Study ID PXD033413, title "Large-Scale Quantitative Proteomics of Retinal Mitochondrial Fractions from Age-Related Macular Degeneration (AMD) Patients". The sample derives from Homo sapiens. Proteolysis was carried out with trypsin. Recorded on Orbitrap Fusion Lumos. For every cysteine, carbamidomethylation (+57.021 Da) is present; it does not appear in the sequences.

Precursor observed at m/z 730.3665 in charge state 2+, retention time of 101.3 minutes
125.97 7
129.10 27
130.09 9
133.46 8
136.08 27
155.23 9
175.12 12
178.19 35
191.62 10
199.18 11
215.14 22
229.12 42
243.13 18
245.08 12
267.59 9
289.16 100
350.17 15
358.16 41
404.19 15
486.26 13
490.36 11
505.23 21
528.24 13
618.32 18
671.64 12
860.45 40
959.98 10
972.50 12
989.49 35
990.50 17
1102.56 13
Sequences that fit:
1. LDELEELLTN[Deamidated]NR: 0.95
Theoretical neutral mass: 1458.7202 Da
Error: -1.2 ppm
Explained intensity: 60%
Bond coverage: 9 of 11
Protein match: NADH dehydrogenase [ubiquinone] iron-sulfur protein 2, mitochondrial (NDUFS2, O75306)
Species: Homo sapiens
Order taken from the database: L1-D2, E6-L7
Explained peaks:
125.97 7 unassigned
129.10 27 unassigned
130.09 9 unassigned
133.46 8 unassigned
136.08 27 unassigned
155.23 9 unassigned
175.12 12 y1
178.19 35 unassigned
191.62 10 unassigned
199.18 11 unassigned
215.14 22 internal LT
229.12 42 b2
243.13 18 internal EL
245.08 12 internal DE
267.59 9 unassigned
289.16 100 y2
350.17 15 unassigned
358.16 41 b3
404.19 15 y3
486.26 13 unassigned
490.36 11 unassigned
505.23 21 y4
528.24 13 unassigned
618.32 18 y5
671.64 12 unassigned
860.45 40 y7
959.98 10 unassigned
972.50 12 unassigned
989.49 35 y8
990.50 17 unassigned
1102.56 13 y9